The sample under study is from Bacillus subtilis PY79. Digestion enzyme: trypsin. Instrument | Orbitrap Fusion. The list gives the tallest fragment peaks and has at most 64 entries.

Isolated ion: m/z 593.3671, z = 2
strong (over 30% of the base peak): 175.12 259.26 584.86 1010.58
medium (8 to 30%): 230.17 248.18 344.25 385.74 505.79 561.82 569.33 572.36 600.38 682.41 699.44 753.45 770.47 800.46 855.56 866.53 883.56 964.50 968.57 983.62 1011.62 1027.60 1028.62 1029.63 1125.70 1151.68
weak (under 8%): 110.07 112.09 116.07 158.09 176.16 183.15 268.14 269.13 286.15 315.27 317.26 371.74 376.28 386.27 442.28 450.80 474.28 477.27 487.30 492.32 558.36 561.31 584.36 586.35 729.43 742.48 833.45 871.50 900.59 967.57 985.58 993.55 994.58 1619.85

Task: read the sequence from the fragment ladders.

The precursor ion at m/z 593.3671 carries charge 2+, so its neutral mass is 1184.720 Da.

The y series is read from the C-terminus and starts from water plus a proton (19.018):
y1 175.12: +156.10 = R
y? 487.30: +312.18 = residues not identified by this step
y? 600.38: +113.08 = L/I
y? 729.43: +129.05 = E
y? 800.46: +71.03 = A
Delta mass, final y ion to intact peptide (MH+): 385.27 = R with the terminal +229.16

Reading the b ions from the N-terminus, with a proton (1.007) as the start:
b1 386.27: +385.26 = R with the terminal +229.16
b3 586.35: +200.08 = tentatively A + E, order unknown
b4 699.44: +113.09 = L/I
b5 770.47: +71.03 = A
b6 883.56: +113.09 = L/I
b7 1011.62: +128.06 = Q
How far from the last b ion to MH+ minus water? 156.10 = R

The sequence assigned to this spectrum is [+229.1629]-RAELALQR, and its computed mass is 1184.719 Da. The mass differences alone cannot distinguish L from I.

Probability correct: 99%
Fragment ions: 175.12 [y(1)], 487.30 [y(4)], 600.38 [y(5)], 729.43 [y(6)], 800.46 [y(7)], 386.27 [b(1)], 586.35 [b(3)], 699.44 [b(4)], 770.47 [b(5)], 385.74 [b(5)²⁺], 883.56 [b(6)], 442.28 [b(6)²⁺], 1011.62 [b(7)], 158.09 [y(1)-NH3], 286.15 [y(2)-NH3], 569.33 [b(3)-NH3], 682.41 [b(4)-NH3], 753.45 [b(5)-NH3], 866.53 [b(6)-NH3], 558.36 [a(3)], 742.48 [a(5)], 855.56 [a(6)], 983.62 [a(7)], 584.36 [precursor-H2O²⁺], 584.86 [precursor-NH3²⁺], 112.09 [immonium R-NH3], 230.17 [cleaved tag]